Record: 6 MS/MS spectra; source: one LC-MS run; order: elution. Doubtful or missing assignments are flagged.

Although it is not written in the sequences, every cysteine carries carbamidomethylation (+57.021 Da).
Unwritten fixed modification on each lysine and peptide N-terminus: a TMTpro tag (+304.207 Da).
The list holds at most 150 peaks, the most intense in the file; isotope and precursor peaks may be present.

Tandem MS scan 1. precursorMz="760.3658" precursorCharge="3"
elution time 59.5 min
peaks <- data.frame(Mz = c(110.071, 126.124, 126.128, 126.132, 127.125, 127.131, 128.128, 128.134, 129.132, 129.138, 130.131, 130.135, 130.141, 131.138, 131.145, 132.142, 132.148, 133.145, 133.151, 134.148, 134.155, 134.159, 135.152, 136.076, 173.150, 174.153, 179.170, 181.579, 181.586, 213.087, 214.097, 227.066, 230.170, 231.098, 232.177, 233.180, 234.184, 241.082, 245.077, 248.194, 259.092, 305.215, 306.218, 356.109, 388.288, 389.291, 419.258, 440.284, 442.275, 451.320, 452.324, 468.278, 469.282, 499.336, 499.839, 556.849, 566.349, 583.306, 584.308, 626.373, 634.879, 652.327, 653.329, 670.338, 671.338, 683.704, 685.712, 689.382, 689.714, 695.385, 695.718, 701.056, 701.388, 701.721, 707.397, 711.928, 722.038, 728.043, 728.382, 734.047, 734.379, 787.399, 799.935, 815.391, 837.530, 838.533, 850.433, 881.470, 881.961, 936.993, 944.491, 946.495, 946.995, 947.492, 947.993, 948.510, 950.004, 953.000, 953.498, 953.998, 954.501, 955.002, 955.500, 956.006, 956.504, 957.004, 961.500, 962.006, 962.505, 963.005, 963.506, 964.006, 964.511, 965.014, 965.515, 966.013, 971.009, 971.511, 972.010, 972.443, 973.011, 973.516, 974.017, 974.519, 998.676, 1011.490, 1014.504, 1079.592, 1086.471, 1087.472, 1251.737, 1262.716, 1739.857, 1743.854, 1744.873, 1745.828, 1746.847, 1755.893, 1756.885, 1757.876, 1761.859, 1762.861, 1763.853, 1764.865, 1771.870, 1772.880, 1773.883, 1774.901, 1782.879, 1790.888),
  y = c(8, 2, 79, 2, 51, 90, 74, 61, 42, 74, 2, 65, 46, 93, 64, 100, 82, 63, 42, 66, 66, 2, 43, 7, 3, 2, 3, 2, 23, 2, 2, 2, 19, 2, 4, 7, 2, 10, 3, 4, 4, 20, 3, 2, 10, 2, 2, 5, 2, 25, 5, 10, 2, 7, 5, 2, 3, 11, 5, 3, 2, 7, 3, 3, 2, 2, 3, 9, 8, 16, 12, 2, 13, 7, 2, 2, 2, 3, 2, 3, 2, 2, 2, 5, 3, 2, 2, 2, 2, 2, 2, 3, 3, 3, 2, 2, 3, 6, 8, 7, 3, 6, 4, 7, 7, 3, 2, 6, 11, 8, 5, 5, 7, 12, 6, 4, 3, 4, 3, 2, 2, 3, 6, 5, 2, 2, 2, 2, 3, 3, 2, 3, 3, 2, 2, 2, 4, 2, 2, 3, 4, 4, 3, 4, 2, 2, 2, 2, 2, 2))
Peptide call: YDSYS(ph)S(ph)DNKK (prob. 0.75) or YDS(ph)YSS(ph)DNKK (prob. 0.15) or YDSY(ph)SS(ph)DNKK (prob. 0.05)
The peaks do not settle the modification site.
Protein's organism: Plasmodium falciparum
Identified fragments (best match): 451.320 (y1), 499.336 (y3++), 556.849 (y4++), 468.278 (b1), 583.306 (b2), 670.338 (b3), 652.327 (b3-H2O), 815.391 (b4-H2O), 440.284 (a1), 136.076 (immonium Y), 305.215 (whole tag), 126.124 (tag reporter), 126.128 (tag reporter), 126.132 (tag reporter), 127.125 (tag reporter), 127.131 (tag reporter), 128.128 (tag reporter), 128.134 (tag reporter), 129.132 (tag reporter), 129.138 (tag reporter), 130.131 (tag reporter), 130.135 (tag reporter), 130.141 (tag reporter), 131.138 (tag reporter), 131.145 (tag reporter), 132.142 (tag reporter), 132.148 (tag reporter), 133.145 (tag reporter), 133.151 (tag reporter), 134.148 (tag reporter), 134.155 (tag reporter), 134.159 (tag reporter), 135.152 (tag reporter), 306.218 (whole tag isotope), 452.324 (y1 isotope), 469.282 (b1 isotope), 499.839 (y3++ isotope), 584.308 (b2 isotope), 653.329 (b3-H2O isotope), 671.338 (b3 isotope)

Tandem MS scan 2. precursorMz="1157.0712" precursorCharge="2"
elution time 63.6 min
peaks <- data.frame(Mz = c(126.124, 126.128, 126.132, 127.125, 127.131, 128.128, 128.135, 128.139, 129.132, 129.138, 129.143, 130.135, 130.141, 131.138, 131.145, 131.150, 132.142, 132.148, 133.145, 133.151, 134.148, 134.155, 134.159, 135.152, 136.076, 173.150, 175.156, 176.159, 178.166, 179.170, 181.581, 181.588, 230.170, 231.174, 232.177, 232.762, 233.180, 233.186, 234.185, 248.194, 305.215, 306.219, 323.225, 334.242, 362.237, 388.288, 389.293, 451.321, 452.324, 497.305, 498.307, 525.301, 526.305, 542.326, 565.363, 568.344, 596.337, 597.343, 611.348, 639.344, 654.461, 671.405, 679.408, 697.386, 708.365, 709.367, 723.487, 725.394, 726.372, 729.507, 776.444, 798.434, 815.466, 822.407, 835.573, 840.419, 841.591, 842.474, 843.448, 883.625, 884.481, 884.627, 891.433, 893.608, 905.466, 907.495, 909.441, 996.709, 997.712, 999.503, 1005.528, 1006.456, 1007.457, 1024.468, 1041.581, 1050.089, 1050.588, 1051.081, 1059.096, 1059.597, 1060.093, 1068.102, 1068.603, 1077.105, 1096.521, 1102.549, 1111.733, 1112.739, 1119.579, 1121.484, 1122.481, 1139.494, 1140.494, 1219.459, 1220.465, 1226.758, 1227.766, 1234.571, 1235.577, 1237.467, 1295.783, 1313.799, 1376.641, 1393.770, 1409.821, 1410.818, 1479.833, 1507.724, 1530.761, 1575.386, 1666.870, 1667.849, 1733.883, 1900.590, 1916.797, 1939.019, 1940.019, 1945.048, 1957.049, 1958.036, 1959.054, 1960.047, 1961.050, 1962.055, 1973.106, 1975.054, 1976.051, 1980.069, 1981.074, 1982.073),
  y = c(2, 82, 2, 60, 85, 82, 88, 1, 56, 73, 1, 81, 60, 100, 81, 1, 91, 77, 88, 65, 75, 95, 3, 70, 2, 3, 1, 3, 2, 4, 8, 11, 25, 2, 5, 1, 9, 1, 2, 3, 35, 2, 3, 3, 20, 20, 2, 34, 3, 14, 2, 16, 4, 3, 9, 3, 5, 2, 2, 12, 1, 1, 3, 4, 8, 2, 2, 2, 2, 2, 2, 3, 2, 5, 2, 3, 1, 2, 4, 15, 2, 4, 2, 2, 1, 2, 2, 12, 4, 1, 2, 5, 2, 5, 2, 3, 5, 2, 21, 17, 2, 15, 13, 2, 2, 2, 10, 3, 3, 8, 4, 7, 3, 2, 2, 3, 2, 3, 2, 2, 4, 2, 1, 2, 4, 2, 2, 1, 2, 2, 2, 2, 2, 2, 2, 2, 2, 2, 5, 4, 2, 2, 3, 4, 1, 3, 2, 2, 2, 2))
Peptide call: GYNS(ph)NS(ph)DDIKK (prob. 0.99)
Calculated monoisotopic mass: 2312.1272 Da | Precursor mass error: +0.3 ppm | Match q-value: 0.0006 | Protein's organism: Plasmodium falciparum
Identified fragments: 451.321 (y1), 883.625 (y2), 996.709 (y3), 1111.733 (y4), 1226.758 (y5), 1393.770 (y6), 697.386 (y6++), 362.237 (b1), 525.301 (b2), 639.344 (b3), 1295.783 (y6-H3PO4), 1409.821 (y7-H3PO4), 708.365 (b4-H3PO4), 822.407 (b5-H3PO4), 1219.459 (b8-H3PO4), 334.242 (a1), 497.305 (a2), 611.348 (a3), 776.444 (internal-DDIK), 136.076 (immonium Y), 305.215 (whole tag), 126.124 (tag reporter), 126.128 (tag reporter), 126.132 (tag reporter), 127.125 (tag reporter), 127.131 (tag reporter), 128.128 (tag reporter), 128.135 (tag reporter), 128.139 (tag reporter), 129.132 (tag reporter), 129.138 (tag reporter), 129.143 (tag reporter), 130.135 (tag reporter), 130.141 (tag reporter), 131.138 (tag reporter), 131.145 (tag reporter), 131.150 (tag reporter), 132.142 (tag reporter), 132.148 (tag reporter), 133.145 (tag reporter), 133.151 (tag reporter), 134.148 (tag reporter), 134.155 (tag reporter), 134.159 (tag reporter), 135.152 (tag reporter), 306.219 (whole tag isotope), 452.324 (y1 isotope), 498.307 (a2 isotope), 526.305 (b2 isotope), 709.367 (b4-H3PO4 isotope), 884.627 (y2 isotope), 997.712 (y3 isotope), 1112.739 (y4 isotope), 1220.465 (b8-H3PO4 isotope), 1227.766 (y5 isotope), 1410.818 (y7-H3PO4 isotope)

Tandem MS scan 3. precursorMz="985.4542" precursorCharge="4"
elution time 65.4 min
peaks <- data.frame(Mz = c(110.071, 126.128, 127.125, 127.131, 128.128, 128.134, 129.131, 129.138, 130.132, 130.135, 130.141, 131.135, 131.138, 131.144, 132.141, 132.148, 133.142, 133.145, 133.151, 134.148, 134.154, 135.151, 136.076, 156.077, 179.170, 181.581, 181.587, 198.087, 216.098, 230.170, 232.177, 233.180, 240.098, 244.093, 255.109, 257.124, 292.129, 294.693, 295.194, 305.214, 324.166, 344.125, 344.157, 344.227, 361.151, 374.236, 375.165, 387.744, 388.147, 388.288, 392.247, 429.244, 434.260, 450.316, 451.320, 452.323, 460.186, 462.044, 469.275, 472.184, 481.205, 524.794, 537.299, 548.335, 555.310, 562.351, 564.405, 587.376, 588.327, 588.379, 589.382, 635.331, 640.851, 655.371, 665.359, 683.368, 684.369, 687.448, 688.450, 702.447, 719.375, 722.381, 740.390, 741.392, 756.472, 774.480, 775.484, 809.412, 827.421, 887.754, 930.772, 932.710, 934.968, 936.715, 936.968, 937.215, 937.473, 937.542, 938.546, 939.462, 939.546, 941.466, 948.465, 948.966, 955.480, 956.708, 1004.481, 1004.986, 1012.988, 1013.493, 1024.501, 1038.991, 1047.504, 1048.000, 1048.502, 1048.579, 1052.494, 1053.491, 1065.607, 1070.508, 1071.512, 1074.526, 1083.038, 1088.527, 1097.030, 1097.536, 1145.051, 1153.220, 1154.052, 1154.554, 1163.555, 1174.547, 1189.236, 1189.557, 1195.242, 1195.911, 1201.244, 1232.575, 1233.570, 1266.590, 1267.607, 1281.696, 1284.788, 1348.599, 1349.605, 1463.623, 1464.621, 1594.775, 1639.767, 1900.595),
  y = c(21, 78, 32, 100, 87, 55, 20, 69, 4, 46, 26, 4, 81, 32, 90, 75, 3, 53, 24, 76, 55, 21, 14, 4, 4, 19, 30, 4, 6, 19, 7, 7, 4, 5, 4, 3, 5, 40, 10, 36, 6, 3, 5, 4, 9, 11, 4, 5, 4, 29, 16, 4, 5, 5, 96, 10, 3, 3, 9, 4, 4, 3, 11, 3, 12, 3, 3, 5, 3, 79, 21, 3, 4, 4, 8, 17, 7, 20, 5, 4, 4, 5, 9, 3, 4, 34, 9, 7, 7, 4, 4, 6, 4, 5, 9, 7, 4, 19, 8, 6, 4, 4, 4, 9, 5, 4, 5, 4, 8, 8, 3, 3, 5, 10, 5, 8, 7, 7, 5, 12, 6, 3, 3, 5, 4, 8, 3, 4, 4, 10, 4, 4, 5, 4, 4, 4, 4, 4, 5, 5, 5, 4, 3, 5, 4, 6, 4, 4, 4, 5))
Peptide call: SYQGSQDYDDKES(ph)VNSS(ph)SQQYSVHK (prob. 0.50) or SYQGSQDYDDKES(ph)VNS(ph)SSQQYSVHK (prob. 0.40) or SYQGSQDYDDKES(ph)VNSSS(ph)QQYSVHK (prob. 0.05)
The peaks do not settle the modification site.
Protein's organism: Plasmodium falciparum
Identified fragments (best match): 451.320 (y1), 588.379 (y2), 294.693 (y2++), 687.448 (y3), 344.227 (y3++), 774.480 (y4), 387.744 (y4++), 937.542 (y5), 469.275 (y5++), 1065.607 (y6), 640.851 (y8++), 392.247 (b1), 555.310 (b2), 683.368 (b3), 740.390 (b4), 827.421 (b5), 955.480 (b6), 1070.508 (b7), 1233.570 (b8), 1348.599 (b9), 1463.623 (b10), 948.465 (b11++), 1012.988 (b12++), 756.472 (y4-H2O), 1048.579 (y6-NH3), 524.794 (y6-NH3++), 588.327 (y7-H2O++), 537.299 (b2-H2O), 665.359 (b3-H2O), 722.381 (b4-H2O), 809.412 (b5-H2O), 1052.494 (b7-H2O), 939.462 (b11-H2O++), 1004.481 (b12-NH3++), 1047.504 (b13-H3PO4++), 1097.030 (b14-H3PO4++), 1154.052 (b15-H3PO4++), 655.371 (a3), 198.087 (internal-SQ-H2O), 216.098 (internal-SQ), 244.093 (internal-QD), 257.124 (internal-QQ), 292.129 (internal-YQ), 324.166 (internal-SVH), 344.157 (internal-SQQ), 388.147 (internal-GSQD), 548.335 (internal-DK), 562.351 (internal-KE), 110.071 (immonium H), 136.076 (immonium Y), 305.214 (whole tag), 126.128 (tag reporter), 127.125 (tag reporter), 127.131 (tag reporter), 128.128 (tag reporter), 128.134 (tag reporter), 129.131 (tag reporter), 129.138 (tag reporter), 130.132 (tag reporter), 130.135 (tag reporter), 130.141 (tag reporter), 131.135 (tag reporter), 131.138 (tag reporter), 131.144 (tag reporter), 132.141 (tag reporter), 132.148 (tag reporter), 133.142 (tag reporter), 133.145 (tag reporter), 133.151 (tag reporter), 134.148 (tag reporter), 134.154 (tag reporter), 135.151 (tag reporter), 295.194 (y2++ isotope), 452.323 (y1 isotope), 589.382 (y2 isotope), 684.369 (b3 isotope), 688.450 (y3 isotope), 741.392 (b4 isotope), 775.484 (y4 isotope), 938.546 (y5 isotope), 939.546 (y5 2nd isotope), 948.966 (b11++ isotope), 1004.986 (b12-NH3++ isotope), 1013.493 (b12++ isotope), 1048.000 (b13-H3PO4++ isotope), 1048.502 (b13-H3PO4++ 2nd isotope), 1053.491 (b7-H2O isotope), 1071.512 (b7 isotope), 1097.536 (b14-H3PO4++ isotope), 1154.554 (b15-H3PO4++ isotope), 1349.605 (b9 isotope), 1464.621 (b10 isotope)

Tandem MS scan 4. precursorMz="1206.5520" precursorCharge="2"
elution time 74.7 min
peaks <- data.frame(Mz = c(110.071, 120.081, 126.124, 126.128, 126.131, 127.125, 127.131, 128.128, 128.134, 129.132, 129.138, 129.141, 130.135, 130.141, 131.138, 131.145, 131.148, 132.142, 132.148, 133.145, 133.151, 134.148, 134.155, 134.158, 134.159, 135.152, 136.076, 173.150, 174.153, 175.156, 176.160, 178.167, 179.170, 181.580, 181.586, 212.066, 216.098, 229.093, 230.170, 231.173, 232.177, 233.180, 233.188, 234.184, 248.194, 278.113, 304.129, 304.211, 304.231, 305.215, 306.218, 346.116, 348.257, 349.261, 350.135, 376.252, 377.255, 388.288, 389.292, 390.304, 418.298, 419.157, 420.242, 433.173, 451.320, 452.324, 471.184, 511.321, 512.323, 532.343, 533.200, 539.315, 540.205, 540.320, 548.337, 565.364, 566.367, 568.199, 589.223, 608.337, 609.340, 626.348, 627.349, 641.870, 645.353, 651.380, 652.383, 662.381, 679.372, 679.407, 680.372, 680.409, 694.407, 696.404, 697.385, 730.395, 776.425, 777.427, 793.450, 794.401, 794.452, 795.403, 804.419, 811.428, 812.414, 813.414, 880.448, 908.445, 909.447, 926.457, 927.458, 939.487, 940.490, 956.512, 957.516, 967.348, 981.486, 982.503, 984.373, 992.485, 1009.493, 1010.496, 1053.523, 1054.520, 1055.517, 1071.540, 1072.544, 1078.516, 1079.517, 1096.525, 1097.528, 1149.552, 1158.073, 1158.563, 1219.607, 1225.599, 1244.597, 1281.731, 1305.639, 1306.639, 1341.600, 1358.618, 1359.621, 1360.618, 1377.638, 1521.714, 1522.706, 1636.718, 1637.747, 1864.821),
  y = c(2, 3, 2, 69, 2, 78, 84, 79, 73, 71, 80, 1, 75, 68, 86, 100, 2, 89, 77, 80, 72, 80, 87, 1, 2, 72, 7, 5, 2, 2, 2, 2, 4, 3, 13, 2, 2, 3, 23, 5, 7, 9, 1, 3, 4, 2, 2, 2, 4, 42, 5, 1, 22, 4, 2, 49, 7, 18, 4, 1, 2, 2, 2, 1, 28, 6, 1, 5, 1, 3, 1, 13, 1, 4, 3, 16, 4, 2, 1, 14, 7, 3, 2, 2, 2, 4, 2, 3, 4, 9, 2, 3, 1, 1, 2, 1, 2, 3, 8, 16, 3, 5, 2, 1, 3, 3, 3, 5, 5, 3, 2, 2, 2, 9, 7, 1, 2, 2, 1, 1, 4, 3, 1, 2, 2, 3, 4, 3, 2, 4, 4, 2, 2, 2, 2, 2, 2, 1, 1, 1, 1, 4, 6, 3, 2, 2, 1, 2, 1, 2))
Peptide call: AYSADNT(ph)SFDYNNNK (prob. 0.95)
Calculated monoisotopic mass: 2411.0928 Da | Precursor mass error: -1.4 ppm | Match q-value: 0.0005 | Protein's organism: Plasmodium falciparum
Identified fragments: 451.320 (y1), 565.364 (y2), 679.407 (y3), 793.450 (y4), 956.512 (y5), 1071.540 (y6), 1305.639 (y8), 376.252 (b1), 539.315 (b2), 626.348 (b3), 697.385 (b4), 812.414 (b5), 926.457 (b6), 548.337 (y2-NH3), 662.381 (y3-NH3), 776.425 (y4-NH3), 939.487 (y5-NH3), 1053.523 (y6-H2O), 1054.520 (y6-NH3), 608.337 (b3-H2O), 679.372 (b4-H2O), 794.401 (b5-H2O), 908.445 (b6-H2O), 1009.493 (b7-H3PO4), 1096.525 (b8-H3PO4), 1358.618 (b10-H3PO4), 348.257 (a1), 511.321 (a2), 229.093 (internal-NN), 278.113 (internal-YN), 350.135 (internal-SFD), 120.081 (immonium F), 136.076 (immonium Y), 305.215 (whole tag), 126.124 (tag reporter), 126.128 (tag reporter), 126.131 (tag reporter), 127.125 (tag reporter), 127.131 (tag reporter), 128.128 (tag reporter), 128.134 (tag reporter), 129.132 (tag reporter), 129.138 (tag reporter), 129.141 (tag reporter), 130.135 (tag reporter), 130.141 (tag reporter), 131.138 (tag reporter), 131.145 (tag reporter), 131.148 (tag reporter), 132.142 (tag reporter), 132.148 (tag reporter), 133.145 (tag reporter), 133.151 (tag reporter), 134.148 (tag reporter), 134.155 (tag reporter), 134.158 (tag reporter), 134.159 (tag reporter), 135.152 (tag reporter), 306.218 (whole tag isotope), 349.261 (a1 isotope), 377.255 (b1 isotope), 452.324 (y1 isotope), 512.323 (a2 isotope), 540.320 (b2 isotope), 566.367 (y2 isotope), 609.340 (b3-H2O isotope), 627.349 (b3 isotope), 680.372 (b4-H2O isotope), 680.409 (y3 isotope), 794.452 (y4 isotope), 795.403 (b5-H2O isotope), 813.414 (b5 isotope), 909.447 (b6-H2O isotope), 927.458 (b6 isotope), 940.490 (y5-NH3 isotope), 957.516 (y5 isotope), 1010.496 (b7-H3PO4 isotope), 1055.517 (y6-NH3 isotope), 1072.544 (y6 isotope), 1097.528 (b8-H3PO4 isotope), 1306.639 (y8 isotope)

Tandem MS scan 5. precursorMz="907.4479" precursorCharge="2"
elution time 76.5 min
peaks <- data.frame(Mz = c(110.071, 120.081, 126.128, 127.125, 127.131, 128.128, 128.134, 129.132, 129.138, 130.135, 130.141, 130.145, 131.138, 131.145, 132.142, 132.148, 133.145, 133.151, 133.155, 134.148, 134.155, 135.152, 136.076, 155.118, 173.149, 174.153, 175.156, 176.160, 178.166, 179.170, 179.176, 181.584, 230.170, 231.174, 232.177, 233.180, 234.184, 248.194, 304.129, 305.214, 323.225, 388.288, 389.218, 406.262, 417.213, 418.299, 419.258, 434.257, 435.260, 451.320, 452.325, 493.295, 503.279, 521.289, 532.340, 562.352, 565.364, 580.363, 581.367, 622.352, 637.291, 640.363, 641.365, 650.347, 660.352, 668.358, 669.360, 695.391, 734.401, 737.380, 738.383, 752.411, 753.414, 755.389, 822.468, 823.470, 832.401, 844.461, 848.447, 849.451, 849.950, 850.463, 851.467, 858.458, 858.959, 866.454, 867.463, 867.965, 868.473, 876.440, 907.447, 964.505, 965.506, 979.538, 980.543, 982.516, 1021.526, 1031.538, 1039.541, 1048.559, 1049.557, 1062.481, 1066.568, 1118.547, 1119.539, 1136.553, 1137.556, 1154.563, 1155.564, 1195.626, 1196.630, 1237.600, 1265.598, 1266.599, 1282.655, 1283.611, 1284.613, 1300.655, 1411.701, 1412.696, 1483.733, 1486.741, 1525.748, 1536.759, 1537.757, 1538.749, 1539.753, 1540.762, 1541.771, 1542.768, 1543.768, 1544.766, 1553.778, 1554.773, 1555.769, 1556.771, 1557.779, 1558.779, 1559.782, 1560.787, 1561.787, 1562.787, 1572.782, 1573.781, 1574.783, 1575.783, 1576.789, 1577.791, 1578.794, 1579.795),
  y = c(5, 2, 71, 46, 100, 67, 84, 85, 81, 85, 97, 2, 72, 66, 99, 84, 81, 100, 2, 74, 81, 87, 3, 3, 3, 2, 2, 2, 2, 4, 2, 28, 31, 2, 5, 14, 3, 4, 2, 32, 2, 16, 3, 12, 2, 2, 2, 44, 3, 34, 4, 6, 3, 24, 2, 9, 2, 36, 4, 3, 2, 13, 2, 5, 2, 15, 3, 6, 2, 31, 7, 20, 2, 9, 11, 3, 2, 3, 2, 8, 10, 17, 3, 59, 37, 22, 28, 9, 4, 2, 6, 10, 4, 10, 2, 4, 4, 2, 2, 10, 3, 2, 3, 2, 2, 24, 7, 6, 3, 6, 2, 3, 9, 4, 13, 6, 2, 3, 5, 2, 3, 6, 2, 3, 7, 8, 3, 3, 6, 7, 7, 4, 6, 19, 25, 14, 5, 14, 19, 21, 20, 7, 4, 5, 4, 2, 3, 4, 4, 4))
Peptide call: ESFS(ph)INGDEK (prob. 0.99)
Calculated monoisotopic mass: 1812.8792 Da | Precursor mass error: +1.1 ppm | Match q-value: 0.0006 | Protein's organism: Plasmodium falciparum
Identified fragments: 451.320 (y1), 580.363 (y2), 695.391 (y3), 752.411 (y4), 866.454 (y5), 979.538 (y6), 434.257 (b1), 521.289 (b2), 668.358 (b3), 1062.481 (b6), 562.352 (y2-H2O), 734.401 (y4-H2O), 848.447 (y5-H2O), 1048.559 (y7-H3PO4), 1195.626 (y8-H3PO4), 1282.655 (y9-H3PO4), 503.279 (b2-H2O), 650.347 (b3-H2O), 737.380 (b4-H3PO4), 850.463 (b5-H3PO4), 964.505 (b6-H3PO4), 1021.526 (b7-H3PO4), 1136.553 (b8-H3PO4), 1265.598 (b9-H3PO4), 406.262 (a1), 493.295 (a2), 640.363 (a3), 858.458 (precursor-H3PO4++), 907.447 (precursor++), 120.081 (immonium F), 305.214 (whole tag), 126.128 (tag reporter), 127.125 (tag reporter), 127.131 (tag reporter), 128.128 (tag reporter), 128.134 (tag reporter), 129.132 (tag reporter), 129.138 (tag reporter), 130.135 (tag reporter), 130.141 (tag reporter), 130.145 (tag reporter), 131.138 (tag reporter), 131.145 (tag reporter), 132.142 (tag reporter), 132.148 (tag reporter), 133.145 (tag reporter), 133.151 (tag reporter), 133.155 (tag reporter), 134.148 (tag reporter), 134.155 (tag reporter), 135.152 (tag reporter), 435.260 (b1 isotope), 452.325 (y1 isotope), 581.367 (y2 isotope), 641.365 (a3 isotope), 669.360 (b3 isotope), 738.383 (b4-H3PO4 isotope), 753.414 (y4 isotope), 851.467 (b5-H3PO4 isotope), 858.959 (precursor-H3PO4++ isotope), 965.506 (b6-H3PO4 isotope), 980.543 (y6 isotope), 1049.557 (y7-H3PO4 isotope), 1137.556 (b8-H3PO4 isotope), 1196.630 (y8-H3PO4 isotope), 1266.599 (b9-H3PO4 isotope)

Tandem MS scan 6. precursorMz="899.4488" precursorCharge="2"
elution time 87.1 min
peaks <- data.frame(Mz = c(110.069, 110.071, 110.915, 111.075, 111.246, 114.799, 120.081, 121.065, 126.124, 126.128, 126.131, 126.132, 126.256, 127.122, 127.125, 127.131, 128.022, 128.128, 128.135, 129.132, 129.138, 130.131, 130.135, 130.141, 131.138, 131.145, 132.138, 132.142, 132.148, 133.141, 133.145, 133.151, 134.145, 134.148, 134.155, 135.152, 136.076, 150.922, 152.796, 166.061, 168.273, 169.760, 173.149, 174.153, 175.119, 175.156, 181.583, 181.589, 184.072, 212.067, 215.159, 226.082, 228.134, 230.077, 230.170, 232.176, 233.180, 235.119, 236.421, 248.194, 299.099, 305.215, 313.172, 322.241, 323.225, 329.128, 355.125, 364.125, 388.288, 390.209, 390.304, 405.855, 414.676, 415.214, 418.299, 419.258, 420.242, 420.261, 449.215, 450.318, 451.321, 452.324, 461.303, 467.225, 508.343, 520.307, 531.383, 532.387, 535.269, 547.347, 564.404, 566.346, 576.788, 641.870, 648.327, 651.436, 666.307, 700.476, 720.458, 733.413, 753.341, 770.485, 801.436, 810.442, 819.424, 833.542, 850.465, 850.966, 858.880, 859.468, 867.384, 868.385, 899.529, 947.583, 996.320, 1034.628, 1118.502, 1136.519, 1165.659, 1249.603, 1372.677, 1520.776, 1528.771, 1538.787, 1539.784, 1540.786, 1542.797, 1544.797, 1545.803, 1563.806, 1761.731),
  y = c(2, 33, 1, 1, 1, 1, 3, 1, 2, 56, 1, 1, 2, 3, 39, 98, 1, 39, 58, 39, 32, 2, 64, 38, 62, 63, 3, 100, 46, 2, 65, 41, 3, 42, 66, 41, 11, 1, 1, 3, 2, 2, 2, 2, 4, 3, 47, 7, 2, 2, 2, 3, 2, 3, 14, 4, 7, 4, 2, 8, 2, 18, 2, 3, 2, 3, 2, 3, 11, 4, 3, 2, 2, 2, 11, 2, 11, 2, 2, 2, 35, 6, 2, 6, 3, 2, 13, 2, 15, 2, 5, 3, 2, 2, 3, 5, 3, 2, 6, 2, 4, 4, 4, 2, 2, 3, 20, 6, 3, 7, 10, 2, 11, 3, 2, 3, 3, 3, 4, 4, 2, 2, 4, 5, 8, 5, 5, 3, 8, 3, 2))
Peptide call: DDMSNLS(ph)SIK (prob. 0.98)
Calculated monoisotopic mass: 1796.8877 Da | Precursor mass error: -2.6 ppm | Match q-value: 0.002 | Protein's organism: Plasmodium falciparum
Identified fragments: 451.321 (y1), 564.404 (y2), 651.436 (y3), 420.242 (b1), 535.269 (b2), 666.307 (b3), 753.341 (b4), 867.384 (b5), 720.458 (y4-H3PO4), 833.542 (y5-H3PO4), 947.583 (y6-H3PO4), 1165.659 (y8-H3PO4), 1136.519 (b8-H3PO4), 1249.603 (b9-H3PO4), 850.465 (precursor-H3PO4++), 305.215 (whole tag), 126.124 (tag reporter), 126.128 (tag reporter), 126.131 (tag reporter), 126.132 (tag reporter), 127.122 (tag reporter), 127.125 (tag reporter), 127.131 (tag reporter), 128.128 (tag reporter), 128.135 (tag reporter), 129.132 (tag reporter), 129.138 (tag reporter), 130.131 (tag reporter), 130.135 (tag reporter), 130.141 (tag reporter), 131.138 (tag reporter), 131.145 (tag reporter), 132.138 (tag reporter), 132.142 (tag reporter), 132.148 (tag reporter), 133.141 (tag reporter), 133.145 (tag reporter), 133.151 (tag reporter), 134.145 (tag reporter), 134.148 (tag reporter), 134.155 (tag reporter), 135.152 (tag reporter), 452.324 (y1 isotope), 850.966 (precursor-H3PO4++ isotope), 868.385 (b5 isotope)

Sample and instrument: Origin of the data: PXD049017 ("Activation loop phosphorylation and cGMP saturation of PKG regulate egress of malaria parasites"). Sampled organism(s): Plasmodium falciparum 3D7. Sample conditions: strain: 3D7; material: schizonts; treatment: compound 2 for 2 h then washout for 15 min; extract: phosphopeptides (SMOAC TiO2 and Fe-NTA), high pH reversed-phase fraction; tmt mix: PKG-GFP control, pkg T695A and pkg T695E lines (rapamycin treated), 3 biological x 2 technical replicates; fraction: 4. The digest was prepared with trypsin. Fragmentation: HCD; instrument: Orbitrap Eclipse.